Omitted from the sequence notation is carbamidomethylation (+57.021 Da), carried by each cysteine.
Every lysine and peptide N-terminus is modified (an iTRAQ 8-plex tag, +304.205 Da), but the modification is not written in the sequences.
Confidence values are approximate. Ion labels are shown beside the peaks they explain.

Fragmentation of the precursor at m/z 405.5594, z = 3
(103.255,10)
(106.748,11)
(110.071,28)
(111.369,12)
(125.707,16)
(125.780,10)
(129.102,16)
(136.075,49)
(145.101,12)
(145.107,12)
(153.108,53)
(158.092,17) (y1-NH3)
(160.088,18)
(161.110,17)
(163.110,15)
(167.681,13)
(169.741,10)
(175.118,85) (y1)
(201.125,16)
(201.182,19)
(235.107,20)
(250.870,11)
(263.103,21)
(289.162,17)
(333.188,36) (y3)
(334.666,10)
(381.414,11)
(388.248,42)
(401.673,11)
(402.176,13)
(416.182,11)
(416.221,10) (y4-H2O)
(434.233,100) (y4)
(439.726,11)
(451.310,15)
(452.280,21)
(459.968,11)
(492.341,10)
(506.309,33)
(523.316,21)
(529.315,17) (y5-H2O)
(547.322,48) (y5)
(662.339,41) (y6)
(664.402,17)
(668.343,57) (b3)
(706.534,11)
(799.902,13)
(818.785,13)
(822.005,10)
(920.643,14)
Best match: TFDITTGR (0.99)
Modifications: only the fixed ones; Backbone bonds with an ion: 5 of 7; Neutral mass: 1213.656 Da

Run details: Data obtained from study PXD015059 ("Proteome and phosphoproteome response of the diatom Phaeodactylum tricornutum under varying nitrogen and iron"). The material is from Phaeodactylum tricornutum. Recorded for this sample: material: cells; fraction: fraction 2. Run on LTQ Orbitrap Velos.